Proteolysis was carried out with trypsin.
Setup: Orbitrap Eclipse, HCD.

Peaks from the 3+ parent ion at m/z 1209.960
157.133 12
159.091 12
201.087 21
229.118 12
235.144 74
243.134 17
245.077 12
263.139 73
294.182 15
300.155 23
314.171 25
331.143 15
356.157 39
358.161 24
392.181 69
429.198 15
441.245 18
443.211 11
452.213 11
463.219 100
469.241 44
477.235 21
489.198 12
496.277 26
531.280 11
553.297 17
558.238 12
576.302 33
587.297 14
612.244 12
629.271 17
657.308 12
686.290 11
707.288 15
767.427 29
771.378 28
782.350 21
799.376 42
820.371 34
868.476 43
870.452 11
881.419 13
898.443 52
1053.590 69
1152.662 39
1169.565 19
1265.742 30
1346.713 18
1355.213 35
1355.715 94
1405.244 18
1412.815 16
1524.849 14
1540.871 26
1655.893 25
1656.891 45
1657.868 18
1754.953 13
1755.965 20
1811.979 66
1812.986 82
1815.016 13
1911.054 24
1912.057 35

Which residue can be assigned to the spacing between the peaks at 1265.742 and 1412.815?
For a gap of 147.073, the match is phenylalanine (F), with residue mass 147.068.

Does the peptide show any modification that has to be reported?
Yes, record carbamidomethylation on C14 and carbamidomethylation on K25.

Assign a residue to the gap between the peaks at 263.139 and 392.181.
The gap comes to 129.042. The residue that fits is glutamate (E), residue mass 129.043.

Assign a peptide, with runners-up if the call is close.
YVEAIEDVPSGNIC(cam)GLVGVDQFLVK(cam)TGTITTFK
Certainty: fairly confident

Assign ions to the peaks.
y2 +FK at 294.182, y4 +TT at 496.277, y7 +GTI at 767.427, y8 +T at 868.476, y9 +K(cam) at 1053.590, y10 +V at 1152.662, y11 +L at 1265.742, y12 +F at 1412.815, y13 +Q at 1540.871, y14 +D at 1655.893, y15 +V at 1754.953, y16 +G at 1811.979, y17 +V at 1911.054, y25++ at 1355.213, b2 +YV at 263.139, b3 +E at 392.181, b4 +A at 463.219, b5 +I at 576.302, b7 +ED at 820.371, y25-NH3++ at 1346.713, a2 at 235.144, int. EA at 201.087, int. VE at 229.118, int. IE at 243.134, int. ED at 245.077, int. VEA at 300.155, int. EAI at 314.171, int. IC(cam)G at 331.143, int. PSGN at 356.157, int. IED at 358.161, int. AIED at 429.198, int. EAIE at 443.211, int. PSGNI at 469.241, int. PSGNIC(cam) at 629.271, y25++ isotope at 1355.715, y14 isotope at 1656.891, y15 isotope at 1755.965, y16 isotope at 1812.986, y17 isotope at 1912.057

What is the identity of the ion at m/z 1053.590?
The peak at m/z 1053.590 belongs to y9, i.e. the last 9 residues (KTGTITTFK), charge 1+.

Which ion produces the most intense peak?
Identity of m/z 463.219: b4 - the first 4 residues (YVEA), charge 1+.